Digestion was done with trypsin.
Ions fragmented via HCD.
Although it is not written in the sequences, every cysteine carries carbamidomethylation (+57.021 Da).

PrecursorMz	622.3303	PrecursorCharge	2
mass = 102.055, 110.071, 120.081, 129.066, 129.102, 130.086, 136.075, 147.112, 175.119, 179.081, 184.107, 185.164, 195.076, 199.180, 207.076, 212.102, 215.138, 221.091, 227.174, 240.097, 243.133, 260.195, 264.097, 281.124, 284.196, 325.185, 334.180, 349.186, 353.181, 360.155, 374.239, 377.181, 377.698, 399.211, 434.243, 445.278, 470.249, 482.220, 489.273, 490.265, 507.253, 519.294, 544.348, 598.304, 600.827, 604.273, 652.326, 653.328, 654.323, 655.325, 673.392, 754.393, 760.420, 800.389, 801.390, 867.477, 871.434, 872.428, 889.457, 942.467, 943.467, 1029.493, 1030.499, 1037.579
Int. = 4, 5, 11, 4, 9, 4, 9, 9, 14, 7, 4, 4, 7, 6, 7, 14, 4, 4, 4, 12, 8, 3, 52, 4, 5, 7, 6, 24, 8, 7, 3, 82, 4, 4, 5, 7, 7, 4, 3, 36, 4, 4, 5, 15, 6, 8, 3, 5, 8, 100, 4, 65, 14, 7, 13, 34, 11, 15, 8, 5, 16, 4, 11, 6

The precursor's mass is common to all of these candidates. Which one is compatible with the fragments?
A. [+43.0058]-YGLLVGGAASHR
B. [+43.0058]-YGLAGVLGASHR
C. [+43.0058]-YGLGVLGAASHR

A.

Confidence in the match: 99%
Ion assignments:
110.071	H immonium
129.066	GA internal
136.075	Y immonium
175.119	y1
179.081	a1
199.180	LL-CO internal
207.076	b1
227.174	LL internal
264.097	b2
284.196	GLL internal
349.186	a3
377.181	b3
377.698	y8++
399.211	y3
434.243	y9++
470.249	y4
490.265	b4
519.294	y11++
598.304	y6
655.325	y7
754.393	y8
867.477	y9
1037.579	y11